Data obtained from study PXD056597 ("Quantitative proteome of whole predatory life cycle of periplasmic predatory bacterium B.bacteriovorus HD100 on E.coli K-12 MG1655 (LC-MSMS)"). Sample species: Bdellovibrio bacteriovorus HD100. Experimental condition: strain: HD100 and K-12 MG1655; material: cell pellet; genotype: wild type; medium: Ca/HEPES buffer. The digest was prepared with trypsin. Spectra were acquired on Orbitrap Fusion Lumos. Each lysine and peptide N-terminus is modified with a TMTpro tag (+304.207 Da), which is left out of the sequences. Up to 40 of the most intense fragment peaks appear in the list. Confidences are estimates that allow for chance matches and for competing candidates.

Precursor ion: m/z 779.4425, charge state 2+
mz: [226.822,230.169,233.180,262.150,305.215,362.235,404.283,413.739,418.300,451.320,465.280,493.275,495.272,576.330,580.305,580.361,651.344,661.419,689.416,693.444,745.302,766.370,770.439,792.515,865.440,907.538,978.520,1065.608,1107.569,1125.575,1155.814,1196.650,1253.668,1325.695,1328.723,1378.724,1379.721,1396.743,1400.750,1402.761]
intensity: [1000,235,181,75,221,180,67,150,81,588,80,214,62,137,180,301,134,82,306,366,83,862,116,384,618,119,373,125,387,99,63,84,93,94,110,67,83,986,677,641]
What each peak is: y1+ = 451.320, y2+ = 580.361, y3+ = 693.444, y4+ = 792.515, y5+ = 907.538, y7+ = 1065.608, y8+ = 1196.650, b1+ = 362.235, b2+ = 493.275, b3+ = 580.305, b4+ = 651.344, b5+ = 766.370, b6+ = 865.440, b7+ = 978.520, b8+ = 1107.569, a2+ = 465.280, precursor-H2O++ = 770.439, tag ion = 305.215
Sequences that fit: {"GMSADVLEK": "99%"}
PTMs: only the fixed ones
Calculated monoisotopic mass: 1556.8729 Da
Precursor error: -1.6 ppm
Explained intensity: 50%
Source protein: histidine kinase (Bd0216, Q6MR81)
Residues: 583-591
Species: Bdellovibrio bacteriovorus
Order taken from the database: none